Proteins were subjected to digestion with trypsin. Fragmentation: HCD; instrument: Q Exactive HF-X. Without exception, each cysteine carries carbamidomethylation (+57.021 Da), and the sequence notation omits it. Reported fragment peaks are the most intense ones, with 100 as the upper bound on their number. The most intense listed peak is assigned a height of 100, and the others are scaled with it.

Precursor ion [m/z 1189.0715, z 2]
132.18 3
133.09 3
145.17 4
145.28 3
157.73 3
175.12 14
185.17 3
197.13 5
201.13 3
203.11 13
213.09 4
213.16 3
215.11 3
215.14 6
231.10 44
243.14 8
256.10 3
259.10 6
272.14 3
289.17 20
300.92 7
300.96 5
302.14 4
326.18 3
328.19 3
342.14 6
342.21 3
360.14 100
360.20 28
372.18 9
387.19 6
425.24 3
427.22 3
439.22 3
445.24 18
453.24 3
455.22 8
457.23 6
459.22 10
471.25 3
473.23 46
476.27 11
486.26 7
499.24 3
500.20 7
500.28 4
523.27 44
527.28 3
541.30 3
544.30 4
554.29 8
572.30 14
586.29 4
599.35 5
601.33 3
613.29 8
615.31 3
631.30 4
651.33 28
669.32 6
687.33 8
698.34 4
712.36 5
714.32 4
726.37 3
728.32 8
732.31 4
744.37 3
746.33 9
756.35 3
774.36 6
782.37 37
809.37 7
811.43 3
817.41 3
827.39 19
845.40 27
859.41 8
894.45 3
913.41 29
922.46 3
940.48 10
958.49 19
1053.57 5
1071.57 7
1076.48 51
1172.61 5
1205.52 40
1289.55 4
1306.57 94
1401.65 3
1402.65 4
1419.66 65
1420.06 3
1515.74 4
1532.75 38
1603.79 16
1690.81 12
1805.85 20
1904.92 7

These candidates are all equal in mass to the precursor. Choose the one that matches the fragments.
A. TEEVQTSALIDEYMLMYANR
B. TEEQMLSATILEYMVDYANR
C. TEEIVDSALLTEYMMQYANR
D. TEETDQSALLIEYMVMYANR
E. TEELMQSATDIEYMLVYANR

TEEIVDSALLTEYMMQYANR, candidate C. Matched ions (b and y): 8 for A, 8 for B, 25 for C, 7 for D and 10 for E.

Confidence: 99%
Peak annotations: b3 (360.14), y10 (1306.57), y11 (1419.66), y8 (1076.48), b4 (473.23), y4 (523.27), b2 (231.10), y9 (1205.52), y12 (1532.75), y6 (782.37), y7 (913.41), y3 (360.20), y5 (651.33), b8 (845.40), y15 (1805.85), y2 (289.17), b8-18 (827.39), b9 (958.49), a4 (445.24), y13 (1603.79), b5 (572.30), y1 (175.12), a2 (203.11), y14 (1690.81), b9-18 (940.48), int EEI (372.18), b4-18 (455.22), b6 (687.33), int EI (243.14), b5-18 (554.29), y16 (1904.92), b10 (1071.57), b7 (774.36), b3-18 (342.14), int LT (215.14), int DSAL (387.19), int EE (259.10), b6-18 (669.32), int EIVD (457.23), int LT-18 (197.13), b2-18 (213.09), y10-17 (1289.55), int VDS (302.14), y11-18 13C (1402.65), int IVD (328.19), b7-18 (756.35), int EIV (342.21), int EEIV (471.25), y2-17 (272.14), int IV (213.16), y11-18 (1401.65), int IV-28 (185.17), int VD (215.11)